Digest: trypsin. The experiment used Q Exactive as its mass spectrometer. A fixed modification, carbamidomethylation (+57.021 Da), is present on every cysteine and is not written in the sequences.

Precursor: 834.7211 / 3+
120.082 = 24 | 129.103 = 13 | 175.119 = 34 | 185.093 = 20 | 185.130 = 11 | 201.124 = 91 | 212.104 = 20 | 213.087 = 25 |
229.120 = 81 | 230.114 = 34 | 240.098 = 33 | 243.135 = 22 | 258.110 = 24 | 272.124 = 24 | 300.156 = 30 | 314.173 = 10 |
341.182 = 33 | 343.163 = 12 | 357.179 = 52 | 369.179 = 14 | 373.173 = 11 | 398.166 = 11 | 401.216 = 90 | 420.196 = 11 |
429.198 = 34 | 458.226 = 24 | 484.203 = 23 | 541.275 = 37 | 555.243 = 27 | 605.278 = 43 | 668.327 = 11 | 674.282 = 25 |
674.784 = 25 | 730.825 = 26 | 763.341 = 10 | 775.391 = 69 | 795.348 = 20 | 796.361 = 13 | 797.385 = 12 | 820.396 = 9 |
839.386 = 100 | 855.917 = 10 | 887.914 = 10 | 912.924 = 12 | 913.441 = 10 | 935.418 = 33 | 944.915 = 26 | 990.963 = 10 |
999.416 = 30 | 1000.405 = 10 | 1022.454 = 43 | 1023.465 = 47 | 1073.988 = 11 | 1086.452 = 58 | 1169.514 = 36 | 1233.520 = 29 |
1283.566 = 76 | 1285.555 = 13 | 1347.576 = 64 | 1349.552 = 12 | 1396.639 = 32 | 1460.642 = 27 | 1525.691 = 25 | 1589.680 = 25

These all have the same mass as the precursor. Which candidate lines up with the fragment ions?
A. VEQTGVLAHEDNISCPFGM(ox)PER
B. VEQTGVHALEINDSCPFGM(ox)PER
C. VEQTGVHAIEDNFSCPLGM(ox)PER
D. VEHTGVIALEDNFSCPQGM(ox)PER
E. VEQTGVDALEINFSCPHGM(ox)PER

Candidate E. Count of matched b and y ions: 7 for A, 7 for B, 7 for C, 4 for D and 18 for E.

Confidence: 99%
What each peak is: 175.12 y1 +R; 401.22 y3 +PE; 605.28 y5 +GM(ox); 839.39 y7 +PH; 420.20 y7^2; 999.42 y8 +C; 1086.45 y9 +S; 1233.52 y10 +F; 1347.58 y11 +N; 674.28 y11^2; 1460.64 y12 +I; 730.83 y12^2; 1589.68 y13 +E; 795.35 y13^2; 944.92 y16^2 +DAL; 229.12 b2 +VE; 357.18 b3 +Q; 458.23 b4 +T; 541.28 y5-CH4SO; 775.39 y7-CH4SO; 935.42 y8-CH4SO; 1022.45 y9-CH4SO; 1169.51 y10-CH4SO; 1283.57 y11-CH4SO; 1396.64 y12-CH4SO; 1525.69 y13-CH4SO; 912.92 y16-CH4SO^2; 201.12 a2; 185.13 internal AL; 212.10 internal QT-H2O; 230.11 internal QT; 240.10 internal EQ-H2O; 243.14 internal LE; 258.11 internal EQ; 272.12 internal GVD; 300.16 internal DAL; 314.17 internal ALE; 343.16 internal GVDA; 373.17 internal TGVD; 429.20 internal DALE; 120.08 Imm-F; 674.78 y11^2 isotope; 1023.47 y9-CH4SO isotope